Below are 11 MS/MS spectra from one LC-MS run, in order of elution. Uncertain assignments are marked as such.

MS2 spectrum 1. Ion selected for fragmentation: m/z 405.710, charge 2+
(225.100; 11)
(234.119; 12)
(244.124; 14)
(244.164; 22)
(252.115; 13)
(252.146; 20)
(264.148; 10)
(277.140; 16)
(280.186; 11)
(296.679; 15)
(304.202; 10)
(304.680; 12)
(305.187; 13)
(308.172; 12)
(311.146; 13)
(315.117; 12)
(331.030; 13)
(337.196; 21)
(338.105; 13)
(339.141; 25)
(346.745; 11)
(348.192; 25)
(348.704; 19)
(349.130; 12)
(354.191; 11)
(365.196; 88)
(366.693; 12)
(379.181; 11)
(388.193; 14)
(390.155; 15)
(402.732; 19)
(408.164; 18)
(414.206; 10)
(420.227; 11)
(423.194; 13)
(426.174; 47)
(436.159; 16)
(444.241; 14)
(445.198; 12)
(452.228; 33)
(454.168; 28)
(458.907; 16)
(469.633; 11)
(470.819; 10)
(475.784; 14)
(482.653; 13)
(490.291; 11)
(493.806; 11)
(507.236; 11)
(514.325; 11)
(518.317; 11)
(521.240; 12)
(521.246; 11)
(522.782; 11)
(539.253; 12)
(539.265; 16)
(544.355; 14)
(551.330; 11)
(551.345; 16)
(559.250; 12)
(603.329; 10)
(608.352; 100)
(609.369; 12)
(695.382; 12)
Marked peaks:
244.16 → y2 +PK
551.33 → y5 +GHL
608.35 → y6 +G
304.68 → y6++
695.38 → y7 +S
348.19 → y7++
454.17 → b5
436.16 → b5-H2O
426.17 → a5
308.17 → int. GHL
339.14 → int. SGGH
Candidate: DSGGHLPK
Estimated confidence: 85%
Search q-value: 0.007

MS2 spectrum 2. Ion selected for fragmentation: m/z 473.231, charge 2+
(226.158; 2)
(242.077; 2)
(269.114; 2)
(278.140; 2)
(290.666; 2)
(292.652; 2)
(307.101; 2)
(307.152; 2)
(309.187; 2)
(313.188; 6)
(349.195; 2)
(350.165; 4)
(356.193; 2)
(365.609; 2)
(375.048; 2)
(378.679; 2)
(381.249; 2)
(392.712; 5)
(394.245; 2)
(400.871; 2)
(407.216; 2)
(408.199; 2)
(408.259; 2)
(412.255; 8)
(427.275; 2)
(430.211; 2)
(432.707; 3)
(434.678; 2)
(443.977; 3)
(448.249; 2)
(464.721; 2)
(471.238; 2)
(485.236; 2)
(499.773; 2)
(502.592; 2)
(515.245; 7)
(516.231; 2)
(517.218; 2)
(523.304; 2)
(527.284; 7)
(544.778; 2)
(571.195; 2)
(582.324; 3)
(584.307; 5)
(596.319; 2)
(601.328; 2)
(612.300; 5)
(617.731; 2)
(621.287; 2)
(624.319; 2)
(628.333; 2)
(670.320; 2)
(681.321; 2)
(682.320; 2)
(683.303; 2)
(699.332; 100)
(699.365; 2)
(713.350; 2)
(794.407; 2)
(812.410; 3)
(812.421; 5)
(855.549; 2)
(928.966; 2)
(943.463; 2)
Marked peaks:
313.19 → b3 +SPK
412.26 → b4 +V
527.28 → b5 +D
584.31 → b6 +G
292.65 → b6++
699.33 → b7 +D
350.17 → b7++
812.41 → b8 +I
394.25 → b4-H2O
681.32 → b7-H2O
794.41 → b8-H2O
464.72 → prec-NH3++
612.30 → int. PKVDGD
Candidate: SPKVDGDID
Estimated confidence: 85%
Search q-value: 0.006

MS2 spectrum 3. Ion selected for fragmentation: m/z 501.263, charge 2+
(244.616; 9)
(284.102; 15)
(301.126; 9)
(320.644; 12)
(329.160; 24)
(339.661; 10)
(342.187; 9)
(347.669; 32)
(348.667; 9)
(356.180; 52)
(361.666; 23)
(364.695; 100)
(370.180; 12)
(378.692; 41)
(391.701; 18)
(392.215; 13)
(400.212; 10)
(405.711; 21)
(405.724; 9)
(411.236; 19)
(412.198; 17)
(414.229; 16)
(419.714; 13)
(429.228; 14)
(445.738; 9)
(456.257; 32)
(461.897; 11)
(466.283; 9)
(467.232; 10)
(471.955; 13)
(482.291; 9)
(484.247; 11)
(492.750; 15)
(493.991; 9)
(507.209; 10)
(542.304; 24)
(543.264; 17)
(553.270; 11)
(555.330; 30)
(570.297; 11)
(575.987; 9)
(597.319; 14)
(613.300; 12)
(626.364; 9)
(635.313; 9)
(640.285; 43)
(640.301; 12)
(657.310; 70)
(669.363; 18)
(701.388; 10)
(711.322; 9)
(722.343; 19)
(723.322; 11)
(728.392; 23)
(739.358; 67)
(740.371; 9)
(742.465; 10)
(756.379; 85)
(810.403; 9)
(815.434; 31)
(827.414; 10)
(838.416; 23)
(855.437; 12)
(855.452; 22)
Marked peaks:
701.39 → y7
815.43 → y8 +N
301.13 → b2 +WN
429.23 → b3 +K
543.26 → b4 +N
657.31 → b5 +N
329.16 → b5++
756.38 → b6 +V
378.69 → b6++
855.45 → b7 +V
284.10 → b2-NH3
412.20 → b3-NH3
640.29 → b5-NH3
320.64 → b5-NH3++
739.36 → b6-NH3
370.18 → b6-NH3++
838.42 → b7-NH3
419.71 → b7-NH3++
492.75 → prec-NH3++
456.26 → int. KNNV
Candidate: WNKNNVVAG
Estimated confidence: 95%
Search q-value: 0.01

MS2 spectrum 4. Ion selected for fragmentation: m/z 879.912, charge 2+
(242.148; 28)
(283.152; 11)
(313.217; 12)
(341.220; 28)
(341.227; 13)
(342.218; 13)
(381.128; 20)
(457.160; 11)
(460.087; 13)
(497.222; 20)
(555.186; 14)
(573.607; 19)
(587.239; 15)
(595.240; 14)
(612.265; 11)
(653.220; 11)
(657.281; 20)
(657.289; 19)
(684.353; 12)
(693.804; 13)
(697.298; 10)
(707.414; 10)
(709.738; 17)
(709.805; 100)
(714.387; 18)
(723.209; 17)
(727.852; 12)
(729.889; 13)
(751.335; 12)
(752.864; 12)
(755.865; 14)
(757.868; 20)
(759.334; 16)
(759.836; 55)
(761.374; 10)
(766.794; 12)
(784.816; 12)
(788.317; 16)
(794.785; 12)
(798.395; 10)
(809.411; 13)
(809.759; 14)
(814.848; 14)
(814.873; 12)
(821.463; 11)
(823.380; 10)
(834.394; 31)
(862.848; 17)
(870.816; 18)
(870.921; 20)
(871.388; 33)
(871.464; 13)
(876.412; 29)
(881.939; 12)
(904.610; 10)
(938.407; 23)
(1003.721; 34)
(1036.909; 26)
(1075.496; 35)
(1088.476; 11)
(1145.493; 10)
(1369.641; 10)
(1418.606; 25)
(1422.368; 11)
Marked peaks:
834.39 → y8
1418.61 → y13
709.81 → y13++
759.33 → y14++ +V
823.38 → y15++ +Q
242.15 → b2 +IQ
341.22 → b3 +V
814.85 → y15-NH3++
761.37 → b14-NH3++
870.92 → prec-H2O++
871.39 → prec-NH3++
Candidate: IQVPQDEDARTDAVDS
Estimated confidence: 70%

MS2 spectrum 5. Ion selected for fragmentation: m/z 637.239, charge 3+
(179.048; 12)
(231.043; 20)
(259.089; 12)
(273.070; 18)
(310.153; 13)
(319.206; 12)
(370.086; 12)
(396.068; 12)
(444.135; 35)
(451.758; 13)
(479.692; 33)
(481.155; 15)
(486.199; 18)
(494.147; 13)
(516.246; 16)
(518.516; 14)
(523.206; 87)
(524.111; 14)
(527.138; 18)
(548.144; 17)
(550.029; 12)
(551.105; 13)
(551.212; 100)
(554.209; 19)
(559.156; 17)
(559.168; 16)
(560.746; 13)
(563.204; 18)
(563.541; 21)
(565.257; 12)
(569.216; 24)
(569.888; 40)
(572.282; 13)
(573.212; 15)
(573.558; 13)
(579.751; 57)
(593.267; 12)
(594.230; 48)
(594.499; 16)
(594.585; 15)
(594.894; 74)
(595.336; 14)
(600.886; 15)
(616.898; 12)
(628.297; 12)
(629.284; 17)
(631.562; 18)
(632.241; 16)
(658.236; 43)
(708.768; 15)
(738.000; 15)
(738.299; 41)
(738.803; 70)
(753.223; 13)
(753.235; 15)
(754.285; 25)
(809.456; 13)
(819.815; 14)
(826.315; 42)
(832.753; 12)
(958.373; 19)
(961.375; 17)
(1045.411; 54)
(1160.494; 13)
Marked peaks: no assignments
Candidate: no reliable match

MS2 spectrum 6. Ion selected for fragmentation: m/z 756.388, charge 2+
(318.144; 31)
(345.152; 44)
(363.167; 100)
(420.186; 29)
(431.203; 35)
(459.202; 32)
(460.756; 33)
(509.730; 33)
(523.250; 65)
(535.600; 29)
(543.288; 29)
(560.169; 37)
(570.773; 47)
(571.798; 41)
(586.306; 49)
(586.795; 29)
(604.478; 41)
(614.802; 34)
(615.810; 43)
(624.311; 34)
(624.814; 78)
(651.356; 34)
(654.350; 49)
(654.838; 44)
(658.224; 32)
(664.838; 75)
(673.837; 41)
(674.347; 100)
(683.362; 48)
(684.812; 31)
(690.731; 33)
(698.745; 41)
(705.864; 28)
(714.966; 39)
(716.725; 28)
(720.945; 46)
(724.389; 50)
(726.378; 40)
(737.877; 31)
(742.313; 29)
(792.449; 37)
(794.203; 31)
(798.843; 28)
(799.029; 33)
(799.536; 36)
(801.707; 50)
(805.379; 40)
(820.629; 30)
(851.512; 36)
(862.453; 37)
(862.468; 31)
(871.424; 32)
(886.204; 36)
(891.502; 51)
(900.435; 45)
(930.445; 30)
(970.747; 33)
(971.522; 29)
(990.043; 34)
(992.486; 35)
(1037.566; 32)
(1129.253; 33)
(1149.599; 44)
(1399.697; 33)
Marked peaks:
523.25 → y6
792.45 → y8 +RI
891.50 → y9 +V
1149.60 → y13
363.17 → b4
420.19 → b5 +G
624.31 → b15++
673.84 → b16++ +V
674.35 → y16-NH3++
345.15 → b4-H2O
459.20 → b6-H2O
586.80 → b14-H2O++
664.84 → b16-H2O++
Candidate: FGGTGGGSVRIGSGGVF
Estimated confidence: 95%
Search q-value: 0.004

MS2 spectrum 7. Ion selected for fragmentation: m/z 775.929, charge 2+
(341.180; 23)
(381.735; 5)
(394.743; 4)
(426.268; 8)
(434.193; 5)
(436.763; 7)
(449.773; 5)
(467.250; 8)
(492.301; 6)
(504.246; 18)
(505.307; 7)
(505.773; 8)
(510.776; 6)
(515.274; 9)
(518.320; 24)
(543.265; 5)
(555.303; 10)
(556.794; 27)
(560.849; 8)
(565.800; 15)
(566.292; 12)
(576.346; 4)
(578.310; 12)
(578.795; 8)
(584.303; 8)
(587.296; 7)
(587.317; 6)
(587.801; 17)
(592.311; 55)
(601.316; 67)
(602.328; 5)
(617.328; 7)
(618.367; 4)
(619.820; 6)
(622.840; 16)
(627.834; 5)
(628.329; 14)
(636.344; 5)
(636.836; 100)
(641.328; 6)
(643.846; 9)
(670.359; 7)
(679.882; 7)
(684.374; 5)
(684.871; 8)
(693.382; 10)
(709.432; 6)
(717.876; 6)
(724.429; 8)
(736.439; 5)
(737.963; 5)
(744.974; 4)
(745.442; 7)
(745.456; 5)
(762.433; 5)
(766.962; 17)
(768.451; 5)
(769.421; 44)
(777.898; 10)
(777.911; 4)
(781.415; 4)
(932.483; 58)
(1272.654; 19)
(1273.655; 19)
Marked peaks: no assignments
Candidate: unassigned

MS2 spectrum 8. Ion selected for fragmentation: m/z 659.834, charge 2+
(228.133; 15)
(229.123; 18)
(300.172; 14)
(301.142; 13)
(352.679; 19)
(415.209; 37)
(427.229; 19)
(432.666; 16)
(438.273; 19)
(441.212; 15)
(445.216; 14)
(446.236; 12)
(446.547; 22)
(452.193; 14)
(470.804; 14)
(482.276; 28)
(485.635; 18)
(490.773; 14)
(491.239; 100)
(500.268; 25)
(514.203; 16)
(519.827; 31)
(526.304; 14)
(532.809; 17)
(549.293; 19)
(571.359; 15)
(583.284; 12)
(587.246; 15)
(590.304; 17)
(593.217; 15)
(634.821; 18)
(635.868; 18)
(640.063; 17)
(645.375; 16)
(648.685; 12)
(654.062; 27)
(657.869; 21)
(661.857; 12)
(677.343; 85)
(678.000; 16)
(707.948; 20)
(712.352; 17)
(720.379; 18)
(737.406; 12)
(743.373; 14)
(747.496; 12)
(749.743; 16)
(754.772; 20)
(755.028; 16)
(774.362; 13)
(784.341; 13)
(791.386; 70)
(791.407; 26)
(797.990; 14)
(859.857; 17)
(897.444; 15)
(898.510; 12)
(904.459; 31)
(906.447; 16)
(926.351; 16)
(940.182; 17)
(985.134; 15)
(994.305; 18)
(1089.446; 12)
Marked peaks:
491.24 → y4
590.30 → y5 +V
677.34 → y6 +S
791.39 → y7 +N
904.46 → y8 +I
229.12 → b2 +ID
774.36 → y7-NH3
Candidate: IDWINSVMARN
Estimated confidence: 99%
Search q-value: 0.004

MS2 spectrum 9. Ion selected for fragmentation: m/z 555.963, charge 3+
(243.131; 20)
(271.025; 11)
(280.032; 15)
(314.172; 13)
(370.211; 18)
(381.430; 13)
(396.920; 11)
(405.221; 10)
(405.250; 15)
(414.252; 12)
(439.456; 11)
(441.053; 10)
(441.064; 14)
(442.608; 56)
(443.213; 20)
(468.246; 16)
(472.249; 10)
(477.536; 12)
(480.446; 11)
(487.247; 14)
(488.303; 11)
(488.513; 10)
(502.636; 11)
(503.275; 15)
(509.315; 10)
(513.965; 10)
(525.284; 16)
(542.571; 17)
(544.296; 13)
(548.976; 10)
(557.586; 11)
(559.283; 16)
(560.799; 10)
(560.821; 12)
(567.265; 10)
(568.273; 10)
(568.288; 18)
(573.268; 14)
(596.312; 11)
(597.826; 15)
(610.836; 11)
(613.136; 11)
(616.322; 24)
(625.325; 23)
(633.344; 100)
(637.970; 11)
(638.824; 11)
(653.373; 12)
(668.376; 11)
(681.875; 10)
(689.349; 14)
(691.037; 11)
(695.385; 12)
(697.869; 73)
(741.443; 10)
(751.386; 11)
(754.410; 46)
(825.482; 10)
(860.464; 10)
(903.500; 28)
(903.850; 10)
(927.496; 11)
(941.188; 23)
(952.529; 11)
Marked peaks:
525.28 → y4
596.31 → y5 +A
695.39 → y6 +V
952.53 → y8 +EK
597.83 → y10++ +EL
633.34 → y11++ +A
697.87 → y12++ +E
754.41 → y13++ +I
503.28 → y13+++
472.25 → b5
243.13 → y2-NH3
370.21 → y3-H2O
468.25 → y8-NH3++
689.35 → y12-NH3++
314.17 → int. AIE
443.21 → int. IEAE
Candidate: SAIEAELEKVAHQLQ
Estimated confidence: 98%
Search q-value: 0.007

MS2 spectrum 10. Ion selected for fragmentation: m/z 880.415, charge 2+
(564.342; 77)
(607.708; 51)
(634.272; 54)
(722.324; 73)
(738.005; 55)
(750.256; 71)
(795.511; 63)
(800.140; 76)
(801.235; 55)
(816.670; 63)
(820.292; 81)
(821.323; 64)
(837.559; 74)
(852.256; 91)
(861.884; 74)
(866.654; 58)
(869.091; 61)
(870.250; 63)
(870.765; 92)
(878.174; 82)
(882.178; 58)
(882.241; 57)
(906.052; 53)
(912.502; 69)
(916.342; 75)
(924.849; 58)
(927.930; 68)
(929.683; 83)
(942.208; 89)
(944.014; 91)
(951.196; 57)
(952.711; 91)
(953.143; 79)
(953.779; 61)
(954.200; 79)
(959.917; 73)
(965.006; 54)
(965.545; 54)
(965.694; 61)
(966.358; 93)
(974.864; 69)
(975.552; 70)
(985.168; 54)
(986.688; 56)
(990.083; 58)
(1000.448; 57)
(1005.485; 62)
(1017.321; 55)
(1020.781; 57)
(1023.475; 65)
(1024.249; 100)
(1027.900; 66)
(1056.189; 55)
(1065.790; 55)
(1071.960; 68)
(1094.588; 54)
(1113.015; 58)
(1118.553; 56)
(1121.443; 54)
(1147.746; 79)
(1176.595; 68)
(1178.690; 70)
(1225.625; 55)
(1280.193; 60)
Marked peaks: no assignments
Candidate: none found

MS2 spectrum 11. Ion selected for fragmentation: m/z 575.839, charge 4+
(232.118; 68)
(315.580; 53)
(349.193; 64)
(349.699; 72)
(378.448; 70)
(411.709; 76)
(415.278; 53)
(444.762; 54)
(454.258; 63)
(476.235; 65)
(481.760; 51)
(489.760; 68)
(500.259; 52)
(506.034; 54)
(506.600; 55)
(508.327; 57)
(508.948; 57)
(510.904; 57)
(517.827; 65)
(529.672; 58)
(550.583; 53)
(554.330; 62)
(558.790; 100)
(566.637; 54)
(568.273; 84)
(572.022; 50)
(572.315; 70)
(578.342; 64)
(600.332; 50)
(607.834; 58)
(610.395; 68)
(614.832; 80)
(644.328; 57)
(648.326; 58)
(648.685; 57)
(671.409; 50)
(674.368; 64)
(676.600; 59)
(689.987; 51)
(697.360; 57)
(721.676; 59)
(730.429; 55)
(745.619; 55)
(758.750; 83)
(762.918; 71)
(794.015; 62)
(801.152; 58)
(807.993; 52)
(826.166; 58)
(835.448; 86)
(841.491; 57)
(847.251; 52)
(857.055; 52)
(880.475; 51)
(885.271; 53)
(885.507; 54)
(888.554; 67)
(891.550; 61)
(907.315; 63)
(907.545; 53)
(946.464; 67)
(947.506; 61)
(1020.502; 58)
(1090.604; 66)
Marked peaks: no assignments
Candidate: unassigned

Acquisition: This sample is of Mus musculus origin. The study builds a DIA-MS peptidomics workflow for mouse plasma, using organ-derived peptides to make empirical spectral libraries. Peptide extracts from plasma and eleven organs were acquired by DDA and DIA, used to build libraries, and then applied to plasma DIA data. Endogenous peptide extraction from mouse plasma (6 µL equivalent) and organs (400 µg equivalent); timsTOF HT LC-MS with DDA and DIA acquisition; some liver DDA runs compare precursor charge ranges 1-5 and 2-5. The sample: material: pancreas; extract: endogenous peptide extract. The workflow contained no protease digestion step. Spectrometer: timsTOF HT.